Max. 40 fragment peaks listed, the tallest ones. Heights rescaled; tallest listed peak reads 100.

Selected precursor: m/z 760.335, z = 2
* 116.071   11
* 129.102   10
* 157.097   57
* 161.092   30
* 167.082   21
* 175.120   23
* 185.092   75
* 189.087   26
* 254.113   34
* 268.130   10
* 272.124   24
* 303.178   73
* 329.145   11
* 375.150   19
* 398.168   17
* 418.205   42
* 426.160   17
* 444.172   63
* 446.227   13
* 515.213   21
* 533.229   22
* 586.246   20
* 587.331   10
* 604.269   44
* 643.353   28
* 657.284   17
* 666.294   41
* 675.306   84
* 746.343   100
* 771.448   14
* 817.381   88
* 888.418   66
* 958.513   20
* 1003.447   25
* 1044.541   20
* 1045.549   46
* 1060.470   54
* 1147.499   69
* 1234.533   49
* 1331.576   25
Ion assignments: {"y(8)": 746.343, "y(9)": 817.381, "y(7)": 675.306, "int. SP": 185.092, "y(3)": 303.178, "y(13)": 1147.499, "y(10)": 888.418, "int. PSSGD": 444.172, "int. SP-CO": 157.097, "y(12)": 1060.470, "y(14)": 1234.533, "y(6)": 604.269, "y(4)": 418.205, "y(15)^2": 666.294, "int. SPS-H2O": 254.113, "a(2)": 161.092, "b(2)": 189.087, "y(11)": 1003.447, "y(15)": 1331.576, "int. SPS": 272.124, "y(1)": 175.120, "y(5)": 533.229, "int. SP-H2O": 167.082, "int. PSSGDA": 515.213, "int. PSSG": 329.145, "b(3)-H2O": 268.130}
Top hit: TSPSSGDAAAAADDGAR, probability 0.99
Mods: none
Molecular formula: C58H94N20O28
Matched intensity: 82%
Cleavages seen: 14 of 16
Protein: Translation initiation factor IF-2, chloroplastic (LtaPh_2211900, A0A640KHR1)
Residues: 723-739
Protein's organism: Leishmania tarentolae
Residues the ladder does not order: T1-S2, G15-A16
Likely also present: TTDGVSGEKGPLNSR [z=2] - b(4) 375.150, y(6) 643.353, y(7) 771.448, y(10) 1044.541

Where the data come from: Organisms in this study: Leishmania tarentolae and Trypanosoma cruzi cruzi. Peptides were produced with trypsin as the protease. Fragment spectra were generated by HCD and measured on Q Exactive.